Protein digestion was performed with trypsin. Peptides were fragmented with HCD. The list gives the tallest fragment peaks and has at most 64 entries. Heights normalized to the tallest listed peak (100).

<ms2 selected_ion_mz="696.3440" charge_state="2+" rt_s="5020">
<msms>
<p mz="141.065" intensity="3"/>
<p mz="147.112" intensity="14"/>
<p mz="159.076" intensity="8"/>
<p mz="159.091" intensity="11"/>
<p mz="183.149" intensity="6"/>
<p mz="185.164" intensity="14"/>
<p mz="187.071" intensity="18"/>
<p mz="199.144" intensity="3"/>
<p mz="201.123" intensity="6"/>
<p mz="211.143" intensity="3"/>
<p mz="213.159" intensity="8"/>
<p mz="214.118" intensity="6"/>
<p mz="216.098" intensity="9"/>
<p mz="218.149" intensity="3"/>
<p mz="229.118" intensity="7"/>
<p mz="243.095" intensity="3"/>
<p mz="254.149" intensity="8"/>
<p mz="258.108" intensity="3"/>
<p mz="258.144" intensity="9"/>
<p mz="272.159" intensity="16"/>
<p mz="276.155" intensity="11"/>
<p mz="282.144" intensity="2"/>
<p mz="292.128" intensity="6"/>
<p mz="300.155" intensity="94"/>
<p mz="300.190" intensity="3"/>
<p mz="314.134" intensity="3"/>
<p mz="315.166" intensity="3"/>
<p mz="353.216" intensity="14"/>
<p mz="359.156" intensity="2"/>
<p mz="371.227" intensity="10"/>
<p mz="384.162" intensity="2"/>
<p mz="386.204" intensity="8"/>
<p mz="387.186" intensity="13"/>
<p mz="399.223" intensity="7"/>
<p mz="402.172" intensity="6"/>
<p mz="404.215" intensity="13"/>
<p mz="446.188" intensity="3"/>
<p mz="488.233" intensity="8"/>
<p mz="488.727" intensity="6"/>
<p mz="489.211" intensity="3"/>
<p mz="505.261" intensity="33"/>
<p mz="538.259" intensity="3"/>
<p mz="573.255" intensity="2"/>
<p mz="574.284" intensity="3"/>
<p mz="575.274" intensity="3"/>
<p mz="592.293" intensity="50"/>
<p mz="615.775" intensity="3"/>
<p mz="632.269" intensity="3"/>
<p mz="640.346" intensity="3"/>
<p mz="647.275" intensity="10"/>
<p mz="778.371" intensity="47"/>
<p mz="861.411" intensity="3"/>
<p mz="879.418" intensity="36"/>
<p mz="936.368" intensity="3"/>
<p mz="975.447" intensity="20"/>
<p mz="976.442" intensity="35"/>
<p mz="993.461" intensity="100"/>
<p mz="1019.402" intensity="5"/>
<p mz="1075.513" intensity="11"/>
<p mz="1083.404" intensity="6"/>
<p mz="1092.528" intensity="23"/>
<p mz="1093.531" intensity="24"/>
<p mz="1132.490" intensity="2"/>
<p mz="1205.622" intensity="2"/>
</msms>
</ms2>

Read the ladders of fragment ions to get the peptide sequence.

In neutral form, the 2+ precursor at m/z 696.3440 has a mass of 1390.673 Da.

Here is the y series, read from the C-terminus and starting from water plus a proton (19.018):
y1 147.112: +128.094 = K
y2 276.155: +129.043 = E
y3 404.215: +128.060 = Q
y4 505.261: +101.046 = T
y5 592.293: +87.032 = S
y6 778.371: +186.078 = W
y7 879.418: +101.047 = T
y8 993.461: +114.043 = N
y9 1092.528: +99.067 = V
y10 1205.622: +113.094 = L/I
Step from the final y ion to the whole peptide (MH+): 186.06 = maybe A + D, or E + G; order not shown

b ions in order from the N-terminus, measured from a proton (1.007):
b 187.071: +186.064 = maybe W, or A + D, or E + G; order not shown
b 300.155: +113.084 = L/I
b 399.223: +99.068 = V

These steps get as far as [gap 186.064]LVNTWSTQEK, leaving the gaps open. Each L may be isoleucine.

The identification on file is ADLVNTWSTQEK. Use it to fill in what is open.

- AD: calculated 186.064, observed 186.064
The peptide's calculated mass is 1390.673 Da.

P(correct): 99%
Labelled peaks:
* 147.112 = y1
* 159.076 = a2
* 159.091 = imm W
* 185.164 = LV-CO internal
* 187.071 = b2
* 201.123 = DL-CO internal
* 213.159 = LV internal
* 214.118 = VN internal
* 216.098 = NT internal
* 229.118 = DL internal
* 258.108 = QE internal
* 258.144 = y2-H2O
* 272.159 = a3
* 276.155 = y2
* 282.144 = b3-H2O
* 300.155 = b3
* 315.166 = VNT internal
* 359.156 = TQE internal
* 371.227 = a4
* 386.204 = y3-H2O
* 387.186 = y3-NH3
* 399.223 = b4
* 404.215 = y3
* 446.188 = STQE internal
* 488.233 = y4-NH3
* 489.211 = NTWS internal
* 505.261 = y4
* 538.259 = y9-NH3++
* 574.284 = y5-H2O
* 592.293 = y5
* 778.371 = y6
* 861.411 = y7-H2O
* 879.418 = y7
* 975.447 = y8-H2O
* 976.442 = y8-NH3
* 993.461 = y8
* 1075.513 = y9-NH3
* 1092.528 = y9
* 1093.531 = y9 iso1
* 1205.622 = y10